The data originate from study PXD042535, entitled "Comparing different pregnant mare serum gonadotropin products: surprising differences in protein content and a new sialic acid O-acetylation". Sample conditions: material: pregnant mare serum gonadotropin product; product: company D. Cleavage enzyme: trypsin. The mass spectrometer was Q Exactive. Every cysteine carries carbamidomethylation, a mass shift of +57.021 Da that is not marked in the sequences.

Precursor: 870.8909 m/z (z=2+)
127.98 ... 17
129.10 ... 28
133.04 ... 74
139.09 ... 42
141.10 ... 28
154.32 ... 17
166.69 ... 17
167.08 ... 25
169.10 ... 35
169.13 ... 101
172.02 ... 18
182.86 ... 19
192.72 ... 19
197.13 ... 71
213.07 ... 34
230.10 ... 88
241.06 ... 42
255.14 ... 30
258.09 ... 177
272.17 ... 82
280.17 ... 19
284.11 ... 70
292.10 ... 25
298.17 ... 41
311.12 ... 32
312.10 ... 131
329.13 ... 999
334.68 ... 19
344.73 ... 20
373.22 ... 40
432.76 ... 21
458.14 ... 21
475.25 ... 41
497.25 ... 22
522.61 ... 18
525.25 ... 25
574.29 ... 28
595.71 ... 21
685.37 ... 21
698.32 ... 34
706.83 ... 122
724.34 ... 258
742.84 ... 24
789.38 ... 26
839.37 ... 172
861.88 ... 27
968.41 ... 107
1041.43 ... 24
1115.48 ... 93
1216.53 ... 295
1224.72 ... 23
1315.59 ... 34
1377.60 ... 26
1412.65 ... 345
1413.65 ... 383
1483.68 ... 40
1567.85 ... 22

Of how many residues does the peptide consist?
15 residues in total.

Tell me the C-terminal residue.
Arginine, symbol R.

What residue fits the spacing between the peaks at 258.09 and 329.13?
Subtraction gives 71.04, which matches the residue mass of alanine (A) (71.04).

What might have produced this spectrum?
#1 CPAPVTFEN(+0.98)GMYTPR (0.99)

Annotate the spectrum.
y2 at 272.17, y3 at 373.22, y6 at 724.34, y7 at 839.37, y8 at 968.41, y9 at 1115.48, y10 at 1216.53, y11 at 1315.59, y12 at 1412.65, y12++ at 706.83, y13 at 1483.68, b2 at 258.09, b3 at 329.13, b5 at 525.25, y2-NH3 at 255.14, b3-H2O at 311.12, a1 at 133.04, a2 at 230.10, a5 at 497.25, precursor-H2O++ at 861.88, internal-PA-CO at 141.10, internal-PA at 169.10, internal-PV-CO at 169.13, internal-PV at 197.13, internal-PVT-H2O at 280.17, internal-PVT at 298.17, internal-PVTFE at 574.29, y12 13C at 1413.65

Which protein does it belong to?
C3/C5 convertase (C2, A0A3Q2HC43), residues 89 to 103.

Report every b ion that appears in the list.
b2, b3 and b5.